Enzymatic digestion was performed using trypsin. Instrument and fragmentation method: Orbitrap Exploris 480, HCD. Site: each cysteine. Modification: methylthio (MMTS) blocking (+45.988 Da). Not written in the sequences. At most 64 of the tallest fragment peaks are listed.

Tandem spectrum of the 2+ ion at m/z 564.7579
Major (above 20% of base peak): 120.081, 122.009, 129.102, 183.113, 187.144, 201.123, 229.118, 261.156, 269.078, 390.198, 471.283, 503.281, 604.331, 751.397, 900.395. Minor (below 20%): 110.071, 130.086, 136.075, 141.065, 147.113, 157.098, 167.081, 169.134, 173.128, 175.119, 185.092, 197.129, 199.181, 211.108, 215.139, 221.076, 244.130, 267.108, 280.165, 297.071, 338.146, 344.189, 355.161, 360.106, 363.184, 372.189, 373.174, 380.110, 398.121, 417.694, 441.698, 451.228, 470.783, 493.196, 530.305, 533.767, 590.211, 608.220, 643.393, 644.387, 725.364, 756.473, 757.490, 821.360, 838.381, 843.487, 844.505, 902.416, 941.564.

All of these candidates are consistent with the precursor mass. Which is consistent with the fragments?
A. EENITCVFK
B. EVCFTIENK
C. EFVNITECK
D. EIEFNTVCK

B, namely EVCFTIENK. Matched b and y ions per candidate: 1 for A, 8 for B, 1 for C and 1 for D.

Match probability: 0.99
Marked peaks: 120.081 (imm. F) | 129.102 (y1-18) | 130.086 (y1-17) | 147.113 (y1) | 187.144 (internal TI-28) | 197.129 (internal TI-18) | 201.123 (a2) | 211.108 (b2-18) | 215.139 (internal TI) | 229.118 (b2) | 244.130 (y2-17) | 261.156 (y2) | 269.078 (internal CF-28) | 297.071 (internal CF) | 360.106 (b3-18) | 372.189 (y3-18) | 373.174 (y3-17) | 380.110 (internal CFT-18) | 390.198 (y3) | 398.121 (internal CFT) | 441.698 (y7-18^2) | 503.281 (y4) | 604.331 (y5) | 608.220 (b5-18) | 751.397 (y6) | 900.395 (y7)